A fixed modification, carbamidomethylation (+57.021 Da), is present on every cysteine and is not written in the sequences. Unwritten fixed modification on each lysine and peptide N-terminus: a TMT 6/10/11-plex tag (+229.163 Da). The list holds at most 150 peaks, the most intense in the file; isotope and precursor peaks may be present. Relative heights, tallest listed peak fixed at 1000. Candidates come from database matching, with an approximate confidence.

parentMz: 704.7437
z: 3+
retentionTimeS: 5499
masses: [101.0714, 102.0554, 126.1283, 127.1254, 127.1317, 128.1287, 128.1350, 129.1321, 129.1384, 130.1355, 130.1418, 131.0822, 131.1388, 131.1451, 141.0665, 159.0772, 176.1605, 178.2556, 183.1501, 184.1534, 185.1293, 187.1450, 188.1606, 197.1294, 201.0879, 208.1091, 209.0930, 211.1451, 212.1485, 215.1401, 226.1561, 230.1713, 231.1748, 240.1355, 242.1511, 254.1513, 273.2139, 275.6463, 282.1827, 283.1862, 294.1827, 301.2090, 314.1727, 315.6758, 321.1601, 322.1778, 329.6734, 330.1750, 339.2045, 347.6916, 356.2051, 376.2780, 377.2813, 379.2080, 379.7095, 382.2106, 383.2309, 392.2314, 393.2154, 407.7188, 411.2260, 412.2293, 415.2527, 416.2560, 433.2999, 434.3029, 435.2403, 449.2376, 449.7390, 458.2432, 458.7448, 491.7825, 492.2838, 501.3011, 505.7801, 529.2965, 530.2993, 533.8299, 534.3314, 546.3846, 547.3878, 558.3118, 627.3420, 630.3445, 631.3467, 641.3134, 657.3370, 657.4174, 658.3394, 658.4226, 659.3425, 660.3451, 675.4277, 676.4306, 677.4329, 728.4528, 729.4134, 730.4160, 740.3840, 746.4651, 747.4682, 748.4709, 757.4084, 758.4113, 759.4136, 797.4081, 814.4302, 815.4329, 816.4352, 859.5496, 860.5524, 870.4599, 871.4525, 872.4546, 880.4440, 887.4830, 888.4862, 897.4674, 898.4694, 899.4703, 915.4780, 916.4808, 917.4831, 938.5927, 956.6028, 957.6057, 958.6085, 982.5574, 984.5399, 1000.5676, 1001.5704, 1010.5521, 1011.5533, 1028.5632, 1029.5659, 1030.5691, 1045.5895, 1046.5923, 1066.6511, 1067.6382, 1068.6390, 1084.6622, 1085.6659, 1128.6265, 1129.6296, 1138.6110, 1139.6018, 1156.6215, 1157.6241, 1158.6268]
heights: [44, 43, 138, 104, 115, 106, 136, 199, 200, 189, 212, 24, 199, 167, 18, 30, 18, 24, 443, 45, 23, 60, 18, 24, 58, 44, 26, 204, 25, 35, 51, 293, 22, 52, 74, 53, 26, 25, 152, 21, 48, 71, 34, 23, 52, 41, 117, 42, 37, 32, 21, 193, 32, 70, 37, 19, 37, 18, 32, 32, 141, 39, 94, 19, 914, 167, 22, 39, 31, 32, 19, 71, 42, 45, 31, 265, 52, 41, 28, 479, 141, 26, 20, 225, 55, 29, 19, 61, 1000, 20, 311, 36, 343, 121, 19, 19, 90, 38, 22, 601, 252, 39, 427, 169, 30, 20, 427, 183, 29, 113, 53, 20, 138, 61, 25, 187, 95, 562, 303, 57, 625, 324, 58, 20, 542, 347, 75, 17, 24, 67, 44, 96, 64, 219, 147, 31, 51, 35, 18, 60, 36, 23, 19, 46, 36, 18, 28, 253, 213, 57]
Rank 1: ANNEVGTIQPIAEIGK
Certainty: confident
PTMs: only the fixed ones
Molecular formula: C87[13C]8H160N22[15N]2O29
Monoisotopic mass: 2111.1992 Da
Intensity explained: 90%
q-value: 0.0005
Protein match: Cysteine desulfurase IscS (iscS, B8FQR1)
Position in protein: 149-164
Species: Desulfitobacterium hafniense
Precursor neutral mass: 2111.209 Da
Fragment assignments: immonium Q = 101.0714 | immonium E = 102.0554 | reporter = 126.1283 | reporter = 127.1254 | reporter = 127.1317 | reporter = 128.1287 | reporter = 128.1350 | reporter = 129.1321 | reporter = 129.1384 | reporter = 130.1355 | reporter = 130.1418 | internal GT-CO = 131.0822 | reporter = 131.1388 | reporter = 131.1451 | internal GT-H2O = 141.0665 | internal GT = 159.0772 | internal PI-CO = 183.1501 | internal PI-CO iso1 = 184.1534 | internal IA = 185.1293 | internal TI-CO = 187.1450 | internal TI-H2O = 197.1294 | internal AE = 201.0879 | internal PI = 211.1451 | internal PI iso1 = 212.1485 | internal TI = 215.1401 | whole tag = 230.1713 | whole tag iso1 = 231.1748 | internal IQ = 242.1511 | a1 = 273.2139 | internal PIA = 282.1827 | internal PIA iso1 = 283.1862 | b1 = 301.2090 | internal IAE = 314.1727 | internal IQP = 339.2045 | y1 = 376.2780 | y1 iso1 = 377.2813 | internal PIAE = 411.2260 | internal PIAE iso1 = 412.2293 | b2 = 415.2527 | b2 iso1 = 416.2560 | y2 = 433.2999 | y2 iso1 = 434.3029 | a3 = 501.3011 | b3 = 529.2965 | b3 iso1 = 530.2993 | y8-H2O++ = 533.8299 | y8-H2O++ iso1 = 534.3314 | y3 = 546.3846 | y3 iso1 = 547.3878 | a4 = 630.3445 | a4 iso1 = 631.3467 | b4-NH3 = 641.3134 | y4-H2O = 657.4174 | b4 = 658.3394 | y4-H2O iso1 = 658.4226 | b4 iso1 = 659.3425 | b4 iso2 = 660.3451 | y4 = 675.4277 | y4 iso1 = 676.4306 | y4 iso2 = 677.4329 | y5-H2O = 728.4528 | a5 = 729.4134 | a5 iso1 = 730.4160 | b5-NH3 = 740.3840 | y5 = 746.4651 | y5 iso1 = 747.4682 | y5 iso2 = 748.4709 | b5 = 757.4084 | b5 iso1 = 758.4113 | b5 iso2 = 759.4136 | b6-NH3 = 797.4081 | b6 = 814.4302 | b6 iso1 = 815.4329 | b6 iso2 = 816.4352 | y6 = 859.5496 | y6 iso1 = 860.5524 | a7 = 887.4830 | a7 iso1 = 888.4862 | b7-H2O = 897.4674 | b7-H2O iso1 = 898.4694 | b7-H2O iso2 = 899.4703 | b7 = 915.4780 | b7 iso1 = 916.4808 | b7 iso2 = 917.4831 | y7-H2O = 938.5927 | y7 = 956.6028 | y7 iso1 = 957.6057 | y7 iso2 = 958.6085 | a8 = 1000.5676 | a8 iso1 = 1001.5704 | b8-H2O = 1010.5521 | b8-H2O iso1 = 1011.5533 | b8 = 1028.5632 | b8 iso1 = 1029.5659 | b8 iso2 = 1030.5691 | y8-H2O = 1066.6511 | y8-NH3 = 1067.6382 | y8-NH3 iso1 = 1068.6390 | y8 = 1084.6622 | y8 iso1 = 1085.6659 | a9 = 1128.6265 | a9 iso1 = 1129.6296 | b9-H2O = 1138.6110 | b9-NH3 = 1139.6018 | b9 = 1156.6215 | b9 iso1 = 1157.6241 | b9 iso2 = 1158.6268

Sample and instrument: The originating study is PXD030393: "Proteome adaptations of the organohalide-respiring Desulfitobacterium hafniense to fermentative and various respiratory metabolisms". This one is from Desulfitobacterium hafniense DCB-2. The sample: strain: DCB-2; material: cells; extract: OFF-Gel peptide fraction; fraction: 02. Protease: trypsin. Fragmentation was carried out by HCD, with Orbitrap Fusion Lumos as the instrument.